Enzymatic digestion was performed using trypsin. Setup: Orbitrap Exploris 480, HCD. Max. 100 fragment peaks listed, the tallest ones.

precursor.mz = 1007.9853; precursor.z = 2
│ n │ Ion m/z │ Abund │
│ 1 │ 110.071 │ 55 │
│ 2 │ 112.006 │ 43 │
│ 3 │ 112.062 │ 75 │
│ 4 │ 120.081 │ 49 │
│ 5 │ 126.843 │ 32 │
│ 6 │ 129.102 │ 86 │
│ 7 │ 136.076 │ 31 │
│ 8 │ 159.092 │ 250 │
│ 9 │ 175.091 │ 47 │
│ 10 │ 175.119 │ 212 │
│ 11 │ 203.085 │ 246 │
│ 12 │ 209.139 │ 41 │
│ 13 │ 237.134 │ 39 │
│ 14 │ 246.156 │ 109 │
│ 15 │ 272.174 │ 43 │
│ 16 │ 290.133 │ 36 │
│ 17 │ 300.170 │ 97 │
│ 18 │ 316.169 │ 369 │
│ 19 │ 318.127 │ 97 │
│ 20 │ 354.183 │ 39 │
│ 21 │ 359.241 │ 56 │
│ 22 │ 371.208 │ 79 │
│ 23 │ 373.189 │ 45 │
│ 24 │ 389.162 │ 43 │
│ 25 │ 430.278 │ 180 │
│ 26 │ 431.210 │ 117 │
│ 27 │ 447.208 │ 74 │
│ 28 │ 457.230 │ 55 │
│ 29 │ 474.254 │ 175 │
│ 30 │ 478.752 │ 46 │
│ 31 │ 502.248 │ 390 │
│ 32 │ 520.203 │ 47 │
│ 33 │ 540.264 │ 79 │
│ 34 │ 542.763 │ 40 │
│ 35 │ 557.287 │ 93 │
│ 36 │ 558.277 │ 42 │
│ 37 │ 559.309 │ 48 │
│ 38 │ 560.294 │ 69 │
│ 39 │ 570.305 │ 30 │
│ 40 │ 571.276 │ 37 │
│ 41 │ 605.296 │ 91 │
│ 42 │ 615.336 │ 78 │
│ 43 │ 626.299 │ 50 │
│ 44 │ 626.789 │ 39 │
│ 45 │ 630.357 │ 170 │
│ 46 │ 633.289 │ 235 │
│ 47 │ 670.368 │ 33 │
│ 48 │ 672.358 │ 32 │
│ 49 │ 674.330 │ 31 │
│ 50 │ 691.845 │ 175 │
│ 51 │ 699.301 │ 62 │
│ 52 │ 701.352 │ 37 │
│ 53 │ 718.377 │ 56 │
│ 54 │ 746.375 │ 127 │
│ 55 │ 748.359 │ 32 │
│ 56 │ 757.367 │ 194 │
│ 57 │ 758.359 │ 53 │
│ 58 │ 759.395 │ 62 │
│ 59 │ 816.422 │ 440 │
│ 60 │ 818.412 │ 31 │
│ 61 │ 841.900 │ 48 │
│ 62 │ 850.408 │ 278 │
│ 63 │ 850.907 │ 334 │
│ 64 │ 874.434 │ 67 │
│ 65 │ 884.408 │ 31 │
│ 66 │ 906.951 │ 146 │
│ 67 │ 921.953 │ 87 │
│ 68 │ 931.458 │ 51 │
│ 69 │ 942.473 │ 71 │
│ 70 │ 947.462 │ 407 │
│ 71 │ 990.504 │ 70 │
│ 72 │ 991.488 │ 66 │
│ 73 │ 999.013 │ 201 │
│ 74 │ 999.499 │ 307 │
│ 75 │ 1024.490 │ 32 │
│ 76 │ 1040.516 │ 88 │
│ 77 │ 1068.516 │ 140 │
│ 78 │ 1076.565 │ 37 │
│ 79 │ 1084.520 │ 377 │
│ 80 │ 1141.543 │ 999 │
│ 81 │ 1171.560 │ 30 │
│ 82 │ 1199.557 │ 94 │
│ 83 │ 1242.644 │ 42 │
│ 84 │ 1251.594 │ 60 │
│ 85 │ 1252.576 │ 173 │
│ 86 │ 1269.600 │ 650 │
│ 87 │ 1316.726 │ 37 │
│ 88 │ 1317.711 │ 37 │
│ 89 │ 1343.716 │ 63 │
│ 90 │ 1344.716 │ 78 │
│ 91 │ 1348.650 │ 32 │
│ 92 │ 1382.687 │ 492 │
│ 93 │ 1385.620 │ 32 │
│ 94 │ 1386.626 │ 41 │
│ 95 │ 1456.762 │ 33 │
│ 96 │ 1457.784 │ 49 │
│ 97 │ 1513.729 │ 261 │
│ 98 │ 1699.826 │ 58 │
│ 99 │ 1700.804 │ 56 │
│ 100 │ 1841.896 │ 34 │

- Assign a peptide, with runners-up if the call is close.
  MALWMLQGHMGEAEAIAR (0.99)

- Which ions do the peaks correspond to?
  y1 = 175.119, y2 = 246.156, y3 = 359.241, y4 = 430.278, y6 = 630.357, y7 = 759.395, y8 = 816.422, y9 = 947.462, y10 = 1084.520, y10++ = 542.763, y11 = 1141.543, y11++ = 571.276, y12 = 1269.600, y13 = 1382.687, y13++ = 691.845, y14 = 1513.729, y14++ = 757.367, y15++ = 850.408, y16++ = 906.951, y17++ = 942.473, b2 = 203.085, b3 = 316.169, b4 = 502.248, b5 = 633.289, b6 = 746.375, b7 = 874.434, b8 = 931.458, b9 = 1068.516, b10 = 1199.557, b12 = 1385.620, y12-H2O = 1251.594, y12-NH3 = 1252.576, y12-H2O++ = 626.299, y12-NH3++ = 626.789, y14-H2O++ = 748.359, y15-NH3++ = 841.900, a2 = 175.091, a4 = 474.254, a5 = 605.296, a6 = 718.377, a9 = 1040.516, a10 = 1171.560, internal LW-CO = 272.174, internal WM-CO = 290.133, internal LW = 300.170, internal WM = 318.127, internal ALW = 371.208, internal MLQ = 373.189, internal LWM = 431.210, Imm-H = 110.071, Imm-W = 159.092, y15++ 13C = 850.907, b12 13C = 1386.626

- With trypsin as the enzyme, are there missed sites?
  No site was missed.